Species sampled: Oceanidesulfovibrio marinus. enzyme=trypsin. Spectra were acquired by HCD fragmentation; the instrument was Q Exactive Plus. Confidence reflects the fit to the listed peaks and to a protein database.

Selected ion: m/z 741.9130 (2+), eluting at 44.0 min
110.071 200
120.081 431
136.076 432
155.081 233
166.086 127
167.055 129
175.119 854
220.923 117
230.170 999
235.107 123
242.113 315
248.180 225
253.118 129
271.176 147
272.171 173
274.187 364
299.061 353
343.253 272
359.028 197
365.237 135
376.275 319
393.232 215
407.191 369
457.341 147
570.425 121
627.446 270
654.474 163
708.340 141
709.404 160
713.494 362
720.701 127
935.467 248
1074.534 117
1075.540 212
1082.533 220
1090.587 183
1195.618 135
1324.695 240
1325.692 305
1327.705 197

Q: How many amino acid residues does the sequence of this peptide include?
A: Number of residues: 11.

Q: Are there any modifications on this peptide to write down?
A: Yes, list a TMT 6/10/11-plex tag on the N-terminus.

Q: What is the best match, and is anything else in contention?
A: {"[+229.1629]-YGEEVGAFIIR": "confident"}

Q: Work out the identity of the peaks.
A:
ion	m/z
Imm-F	120.081
Imm-Y	136.076
y1	175.119
cleaved tag	230.170
y2-NH3	271.176
a1	365.237
b1	393.232
b4	708.340
b7	935.467
b8	1082.533
y10	1090.587
b9	1195.618

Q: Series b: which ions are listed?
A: b1, b4, b7, b8 and b9.

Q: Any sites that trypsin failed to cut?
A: None were missed.